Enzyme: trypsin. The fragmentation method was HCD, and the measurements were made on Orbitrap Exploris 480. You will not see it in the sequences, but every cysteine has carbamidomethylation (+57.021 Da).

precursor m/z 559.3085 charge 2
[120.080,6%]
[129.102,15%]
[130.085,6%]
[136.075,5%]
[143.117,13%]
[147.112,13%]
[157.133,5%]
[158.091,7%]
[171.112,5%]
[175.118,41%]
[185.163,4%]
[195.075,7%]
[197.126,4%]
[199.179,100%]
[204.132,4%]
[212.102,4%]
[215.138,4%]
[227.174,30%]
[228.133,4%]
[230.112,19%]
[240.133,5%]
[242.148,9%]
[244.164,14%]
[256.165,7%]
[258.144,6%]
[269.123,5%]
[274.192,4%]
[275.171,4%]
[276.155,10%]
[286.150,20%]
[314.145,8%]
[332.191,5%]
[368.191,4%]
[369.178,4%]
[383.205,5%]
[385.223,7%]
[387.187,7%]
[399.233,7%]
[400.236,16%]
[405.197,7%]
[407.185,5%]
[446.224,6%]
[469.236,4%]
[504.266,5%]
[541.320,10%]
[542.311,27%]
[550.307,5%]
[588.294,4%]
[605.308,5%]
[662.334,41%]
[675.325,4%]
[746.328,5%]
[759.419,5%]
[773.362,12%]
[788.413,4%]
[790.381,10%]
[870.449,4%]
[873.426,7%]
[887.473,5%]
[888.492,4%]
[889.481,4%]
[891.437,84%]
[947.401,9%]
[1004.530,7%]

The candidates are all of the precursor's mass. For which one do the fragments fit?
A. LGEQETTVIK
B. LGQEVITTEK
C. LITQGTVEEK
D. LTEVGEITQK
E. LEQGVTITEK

C - LITQGTVEEK. The b and y ions that match come to 3 for A, 4 for B, 11 for C, 4 for D and 3 for E.

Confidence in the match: 0.99
Marked peaks:
m/z 129.10: y1-H2O
m/z 130.09: y1-NH3
m/z 147.11: y1
m/z 197.13: int IT-H2O
m/z 199.18: a2
m/z 212.10: int TQ-H2O
m/z 215.14: int IT
m/z 227.17: b2
m/z 230.11: int TQ
m/z 258.14: y2-H2O
m/z 276.16: y2
m/z 387.19: y3-H2O
m/z 405.20: y3
m/z 446.22: y8++
m/z 504.27: y4
m/z 550.31: prec-H2O++
m/z 588.29: y5-NH3
m/z 605.31: y5
m/z 662.33: y6
m/z 773.36: y7-NH3
m/z 790.38: y7
m/z 873.43: y8-H2O
m/z 891.44: y8
m/z 1004.53: y9